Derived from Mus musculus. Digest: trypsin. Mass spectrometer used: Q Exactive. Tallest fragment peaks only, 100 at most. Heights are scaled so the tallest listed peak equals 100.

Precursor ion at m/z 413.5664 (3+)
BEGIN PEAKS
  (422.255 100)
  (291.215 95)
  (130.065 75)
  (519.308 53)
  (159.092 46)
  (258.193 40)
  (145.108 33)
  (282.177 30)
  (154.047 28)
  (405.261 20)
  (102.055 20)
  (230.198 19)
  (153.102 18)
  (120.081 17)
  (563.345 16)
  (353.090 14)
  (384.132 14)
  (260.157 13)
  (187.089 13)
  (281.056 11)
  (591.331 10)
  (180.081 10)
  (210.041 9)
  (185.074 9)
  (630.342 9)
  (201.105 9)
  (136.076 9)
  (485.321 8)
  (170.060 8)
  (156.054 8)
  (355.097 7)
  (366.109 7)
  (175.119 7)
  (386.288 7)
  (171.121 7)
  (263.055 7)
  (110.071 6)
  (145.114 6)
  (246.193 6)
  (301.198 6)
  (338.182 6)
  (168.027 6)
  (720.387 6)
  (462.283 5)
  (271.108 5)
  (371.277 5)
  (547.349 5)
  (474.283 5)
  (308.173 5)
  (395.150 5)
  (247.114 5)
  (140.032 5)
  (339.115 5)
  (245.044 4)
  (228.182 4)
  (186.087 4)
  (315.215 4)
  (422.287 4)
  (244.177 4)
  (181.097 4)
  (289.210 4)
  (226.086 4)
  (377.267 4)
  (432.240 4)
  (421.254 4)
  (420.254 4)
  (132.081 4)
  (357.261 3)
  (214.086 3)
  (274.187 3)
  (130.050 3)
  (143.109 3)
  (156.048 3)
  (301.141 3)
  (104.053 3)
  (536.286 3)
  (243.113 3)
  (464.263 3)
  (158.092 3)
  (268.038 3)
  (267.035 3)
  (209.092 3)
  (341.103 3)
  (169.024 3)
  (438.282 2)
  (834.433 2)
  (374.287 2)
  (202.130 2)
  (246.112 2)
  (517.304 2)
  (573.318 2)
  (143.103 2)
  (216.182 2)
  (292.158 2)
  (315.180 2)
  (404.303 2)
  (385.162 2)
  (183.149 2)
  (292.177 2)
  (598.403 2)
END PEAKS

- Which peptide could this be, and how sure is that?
  [iTRAQ4plex]-LFWEPMK[iTRAQ4plex] (prob. 99%)

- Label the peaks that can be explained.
  imm. E: 102.055
imm. M: 104.053
imm. F: 120.081
tag ion: 145.108
imm. W: 159.092
a1: 230.198
b1: 258.193
y3²⁺: 260.157
y1-NH3: 274.187
y1: 291.215
a2: 377.267
b2: 405.261
y2: 422.255
y3: 519.308
a3: 563.345
y4-H2O: 630.342
b4: 720.387
y5: 834.433

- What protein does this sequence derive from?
  Glutathione peroxidase 3 (Gpx3, P46412), residues 169 to 175.